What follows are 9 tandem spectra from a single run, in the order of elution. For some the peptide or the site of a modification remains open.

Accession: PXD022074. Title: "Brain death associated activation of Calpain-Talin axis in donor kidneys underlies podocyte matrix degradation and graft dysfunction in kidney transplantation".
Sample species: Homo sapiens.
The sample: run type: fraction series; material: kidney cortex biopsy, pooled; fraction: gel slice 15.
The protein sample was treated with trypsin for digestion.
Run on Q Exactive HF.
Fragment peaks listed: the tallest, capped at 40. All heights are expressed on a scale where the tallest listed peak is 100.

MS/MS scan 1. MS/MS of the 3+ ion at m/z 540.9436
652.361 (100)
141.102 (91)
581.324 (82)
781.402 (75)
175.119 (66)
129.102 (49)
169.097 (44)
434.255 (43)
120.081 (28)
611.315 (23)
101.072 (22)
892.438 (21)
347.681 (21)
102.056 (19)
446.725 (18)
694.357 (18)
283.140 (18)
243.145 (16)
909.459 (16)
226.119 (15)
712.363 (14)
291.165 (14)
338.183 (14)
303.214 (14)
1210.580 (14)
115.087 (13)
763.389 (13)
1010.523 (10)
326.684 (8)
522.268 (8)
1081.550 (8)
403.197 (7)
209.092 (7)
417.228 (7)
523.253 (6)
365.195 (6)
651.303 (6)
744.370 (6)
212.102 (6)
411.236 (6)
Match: (+26)-AANKEATQEAFMKR (90%)
Bond coverage: 12 of 13 | Neutral mass: 1619.809 Da
Identified fragments:
Imm-Q	101.072
Imm-E	102.056
Imm-F	120.081
a2	141.102
b2	169.097
y1	175.119
int NK	243.145
b3	283.140
y4 2+	291.165
y2	303.214
y5 2+	326.684
b7-H2O 2+	347.681
b4	411.236
y3-NH3	417.228
y3	434.255
y7-NH3 2+	446.725
b5-H2O	522.268
b5-NH3	523.253
y4	581.324
b6	611.315
y5	652.361
b7-H2O	694.357
b7	712.363
y6-H2O	763.389
y6	781.402
y7-NH3	892.438
y7	909.459
y9	1081.550
y10	1210.580

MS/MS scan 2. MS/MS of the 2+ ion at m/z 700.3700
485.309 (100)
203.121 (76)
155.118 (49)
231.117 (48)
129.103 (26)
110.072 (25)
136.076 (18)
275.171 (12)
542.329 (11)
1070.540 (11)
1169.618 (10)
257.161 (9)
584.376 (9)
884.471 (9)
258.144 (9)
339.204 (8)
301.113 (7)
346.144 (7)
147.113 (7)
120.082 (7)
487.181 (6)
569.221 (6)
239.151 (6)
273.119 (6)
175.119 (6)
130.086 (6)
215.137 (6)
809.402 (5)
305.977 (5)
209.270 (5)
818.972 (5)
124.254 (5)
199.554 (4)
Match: VMVDANE(cam)VPIQK (55%); VMVD(cam)ANEVPIQK (20%)
Neutral mass: 1398.725 Da
Identified fragments for the leading candidate:
y1-H2O	129.103
y1-NH3	130.086
y1	147.113
a2	203.121
b2	231.117
y2-H2O	257.161
y2-NH3	258.144
int NE(cam)-CO	273.119
y2	275.171
int NE(cam)	301.113
int PIQ	339.204
int MVD	346.144
y4	485.309
int DANE(cam)	487.181
y5	584.376
y9	1070.540
y10	1169.618

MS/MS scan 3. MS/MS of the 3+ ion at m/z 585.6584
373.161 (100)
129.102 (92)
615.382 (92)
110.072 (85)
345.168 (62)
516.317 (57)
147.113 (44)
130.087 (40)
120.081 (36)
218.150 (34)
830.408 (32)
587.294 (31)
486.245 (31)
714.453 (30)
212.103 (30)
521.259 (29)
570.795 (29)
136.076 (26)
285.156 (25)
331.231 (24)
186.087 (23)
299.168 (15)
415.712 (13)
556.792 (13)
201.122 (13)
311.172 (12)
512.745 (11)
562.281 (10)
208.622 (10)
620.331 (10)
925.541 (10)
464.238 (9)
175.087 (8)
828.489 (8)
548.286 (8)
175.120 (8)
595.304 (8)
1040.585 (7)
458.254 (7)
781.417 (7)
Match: not identified
Neutral mass: 1753.953 Da

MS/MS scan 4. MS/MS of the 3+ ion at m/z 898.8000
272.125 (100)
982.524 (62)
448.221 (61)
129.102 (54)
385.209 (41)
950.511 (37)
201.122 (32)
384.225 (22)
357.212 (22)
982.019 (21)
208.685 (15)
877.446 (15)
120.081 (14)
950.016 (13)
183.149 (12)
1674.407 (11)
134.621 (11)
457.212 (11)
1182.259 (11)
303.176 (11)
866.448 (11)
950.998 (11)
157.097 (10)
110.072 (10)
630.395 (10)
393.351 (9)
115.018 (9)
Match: GVDIVMDPLGGSDTAKGYNLLKPM(ox)GK with an M+2 precursor (45%); GVDIVMDPLGGSDTAKGYN(deam)LLKPM(ox)GK with an M+1 precursor (15%)
Neutral mass: 2693.378 Da (M+2 peak)
Identified fragments for the leading candidate:
a2	129.102
b2	157.097
b3	272.125
a4	357.212
y4-CH4SO	384.225
b4	385.209
y4	448.221
int MDPL	457.212
y19-CH4SO 2+	950.016
y19-CH4SO 2+ 13C	950.511
y19 2+	982.019
y19 2+ 13C	982.524

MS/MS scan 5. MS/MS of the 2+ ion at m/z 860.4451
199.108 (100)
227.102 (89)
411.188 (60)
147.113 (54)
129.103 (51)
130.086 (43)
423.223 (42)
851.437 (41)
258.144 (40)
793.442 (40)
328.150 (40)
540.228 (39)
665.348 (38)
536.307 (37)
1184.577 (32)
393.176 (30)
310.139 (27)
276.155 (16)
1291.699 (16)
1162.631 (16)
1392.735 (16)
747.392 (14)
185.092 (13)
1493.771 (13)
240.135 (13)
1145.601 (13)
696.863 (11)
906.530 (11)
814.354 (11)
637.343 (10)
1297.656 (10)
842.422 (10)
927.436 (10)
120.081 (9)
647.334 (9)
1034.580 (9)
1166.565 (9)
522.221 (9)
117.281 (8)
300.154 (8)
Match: (+26)-EATTEQQLKELFEK (90%)
Bond coverage: 12 of 13 | Neutral mass: 1718.876 Da
Identified fragments:
Imm-F	120.081
y1-H2O	129.103
y1-NH3	130.086
y1	147.113
a2	199.108
b2	227.102
y2-H2O	258.144
y2	276.155
a3	300.154
b3-H2O	310.139
b3	328.150
b4-H2O	411.188
y3	423.223
y4	536.307
b5-H2O	540.228
y10-H2O 2+	637.343
y5-H2O	647.334
y5	665.348
y11 2+	696.863
y12 2+	747.392
y6	793.442
b7	814.354
p-H2O 2+	851.437
y7	906.530
b8	927.436
y8	1034.580
y9-NH3	1145.601
y9	1162.631
b10-H2O	1166.565
b10	1184.577
y10	1291.699
b11	1297.656
y11	1392.735
y12	1493.771

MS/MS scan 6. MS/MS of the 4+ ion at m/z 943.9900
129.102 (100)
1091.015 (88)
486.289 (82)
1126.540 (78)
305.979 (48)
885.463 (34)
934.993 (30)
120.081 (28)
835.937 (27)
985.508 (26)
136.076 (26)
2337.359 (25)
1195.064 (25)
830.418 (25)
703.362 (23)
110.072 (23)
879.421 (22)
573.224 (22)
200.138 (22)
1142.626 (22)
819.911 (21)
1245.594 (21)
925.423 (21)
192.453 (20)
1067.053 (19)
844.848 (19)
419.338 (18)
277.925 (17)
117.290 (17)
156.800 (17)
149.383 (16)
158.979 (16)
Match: GKPIHHFLGTSTFSQYTVVDENAVAKIDAASPLEK with an M+2 precursor (60%)
Neutral mass: 3771.931 Da (M+2 peak)
Identified fragments:
Imm-H	110.072
Imm-F	120.081
y1-H2O	129.102
Imm-Y	136.076
y4	486.289
b13-H2O 2+	703.362
b15 2+	819.911
y8	830.418
y16 2+	835.937
y17 2+	885.463
y18 2+	934.993
y19 2+	985.508
y20 2+	1067.053
y11	1142.626

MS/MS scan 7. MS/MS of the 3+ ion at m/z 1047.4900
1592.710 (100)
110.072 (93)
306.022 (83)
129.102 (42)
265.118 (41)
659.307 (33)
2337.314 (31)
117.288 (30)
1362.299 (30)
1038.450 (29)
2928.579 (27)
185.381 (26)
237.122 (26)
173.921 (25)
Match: KC(cam)AFISQASATMHLPATIGDYTDFYSSR with an M+2 precursor (45%); KC(cam)AFISQ(deam)ASATMHLPATIGDYTDFYSSR with an M+1 precursor (10%)
Neutral mass: 3139.448 Da (M+2 peak)
Identified fragments for the leading candidate:
Imm-H	110.072
int YT-CO	237.122
int YT	265.118
y5	659.307
y8	1038.450
y14	1592.710

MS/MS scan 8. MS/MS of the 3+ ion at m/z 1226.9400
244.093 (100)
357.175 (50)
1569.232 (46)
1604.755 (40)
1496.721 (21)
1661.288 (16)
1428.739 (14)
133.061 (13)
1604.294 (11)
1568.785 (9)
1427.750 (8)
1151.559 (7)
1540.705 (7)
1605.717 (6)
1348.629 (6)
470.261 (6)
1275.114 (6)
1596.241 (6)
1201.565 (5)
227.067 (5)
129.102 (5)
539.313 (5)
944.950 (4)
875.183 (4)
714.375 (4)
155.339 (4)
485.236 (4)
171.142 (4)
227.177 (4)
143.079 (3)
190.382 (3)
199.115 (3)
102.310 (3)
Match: DQILAGSPEAFFVLN(deam)ADVC(cam)SDFPLSAMLEAHRR with an M+1 precursor (90%)
Chemical formula: C162H249N43O51S2 | Bond coverage: 11 of 32 | Neutral mass: 3677.798 Da (M+1 peak)
Identified fragments:
b2-NH3	227.067
b2	244.093
b3	357.175
b4	470.261
y4	539.313
y12 2+	714.375
y16 2+	944.950
y21 2+	1201.565
y22 2+	1275.114
y23 2+	1348.629
y12	1427.750
y27 2+	1540.705
y28 2+	1569.232
y29-NH3 2+	1596.241
y29 2+	1604.755
y30 2+	1661.288

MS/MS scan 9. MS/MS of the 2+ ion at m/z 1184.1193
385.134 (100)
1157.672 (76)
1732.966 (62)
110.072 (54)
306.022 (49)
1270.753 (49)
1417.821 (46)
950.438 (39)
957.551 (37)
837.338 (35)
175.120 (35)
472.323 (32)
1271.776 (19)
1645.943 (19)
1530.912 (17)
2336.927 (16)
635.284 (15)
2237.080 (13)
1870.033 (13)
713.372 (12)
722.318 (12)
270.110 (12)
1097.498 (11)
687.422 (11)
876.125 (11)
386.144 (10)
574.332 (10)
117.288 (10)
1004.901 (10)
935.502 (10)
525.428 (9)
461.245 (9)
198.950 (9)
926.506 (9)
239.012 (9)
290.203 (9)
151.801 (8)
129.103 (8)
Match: (+26)-DGADIHSDLFISIAQALLGGTAR (80%)
Neutral mass: 2366.224 Da
Identified fragments:
Imm-H	110.072
y1	175.120
b3	270.110
b4	385.134
y5	461.245
y6	574.332
b6	635.284
y7	687.422
b7	722.318
b8	837.338
y18-H2O 2+	926.506
y18 2+	935.502
b9	950.438
y10	957.551
b10	1097.498
y12	1157.672
y13	1270.753
y14	1417.821
y15	1530.912
y16	1645.943
y17	1732.966
y18	1870.033